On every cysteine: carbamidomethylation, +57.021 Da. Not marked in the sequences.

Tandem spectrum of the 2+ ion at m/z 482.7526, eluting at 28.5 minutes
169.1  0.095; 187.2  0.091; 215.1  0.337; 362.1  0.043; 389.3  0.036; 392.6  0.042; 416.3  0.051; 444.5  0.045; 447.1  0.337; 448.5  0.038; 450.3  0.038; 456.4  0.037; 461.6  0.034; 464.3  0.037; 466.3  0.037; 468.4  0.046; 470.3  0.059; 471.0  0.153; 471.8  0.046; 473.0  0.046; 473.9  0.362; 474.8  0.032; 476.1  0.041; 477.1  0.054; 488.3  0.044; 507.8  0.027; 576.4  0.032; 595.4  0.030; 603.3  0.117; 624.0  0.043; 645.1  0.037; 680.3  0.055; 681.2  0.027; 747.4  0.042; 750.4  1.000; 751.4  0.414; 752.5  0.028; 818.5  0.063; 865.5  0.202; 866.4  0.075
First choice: VDFDVLEK
Confidence in the match: 99%
Mods: none; Matched intensity: 67%; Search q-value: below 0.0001; Taxon: Eubacterium limosum
Matched peaks:
| m/z | ion |
|---|---|
| 187.2 | a2 |
| 215.1 | b2 |
| 362.1 | b3 |
| 389.3 | y3 |
| 470.3 | y4-H2O |
| 473.9 | precursor-H2O^2 |
| 477.1 | b4 |
| 488.3 | y4 |
| 576.4 | b5 |
| 603.3 | y5 |
| 750.4 | y6 |
| 751.4 | y6 13C |
| 818.5 | b7 |
| 865.5 | y7 |
| 866.4 | y7 13C |

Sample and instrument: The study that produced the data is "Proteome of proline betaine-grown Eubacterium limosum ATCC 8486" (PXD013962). The sample was sourced from Eubacterium limosum. Experimental condition: strain: ATCC 8486; material: cells; medium: defined medium with 50 mM proline betaine; treatment: growth substrate proline betaine. Cleaved with trypsin. Acquisition instrument: Orbitrap Fusion. The fragment scans are low resolution (about ±0.5 m/z).